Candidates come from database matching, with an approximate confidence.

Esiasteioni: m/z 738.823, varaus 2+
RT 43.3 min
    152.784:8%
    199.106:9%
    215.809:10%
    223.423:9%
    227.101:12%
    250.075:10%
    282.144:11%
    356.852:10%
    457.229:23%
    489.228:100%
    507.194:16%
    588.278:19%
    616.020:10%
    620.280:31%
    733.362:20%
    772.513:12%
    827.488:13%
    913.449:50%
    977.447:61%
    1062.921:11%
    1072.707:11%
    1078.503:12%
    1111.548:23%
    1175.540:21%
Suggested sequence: GDEPTPM(+15.99)ILC(+57.02)GDR
P(correct): 99%
PTMs: oxidation on M7 and carbamidomethylation on C10 | Matched intensity: 78% | Measured neutral mass: 1475.631 Da | Order taken from the database: G1-E3, P6-M7, C10-R13
Ion assignments:
507.19,y4
620.28,y5
733.36,y6
977.45,y8
489.23,y8++
1078.50,y9
1175.54,y10
588.28,y10++
913.45,y8-CH4SO
457.23,y8-CH4SO++
1111.55,y10-CH4SO
199.11,internal-PT
227.10,internal-EP

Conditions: The protease used was trypsin. Acquired on Orbitrap Fusion Lumos with HCD.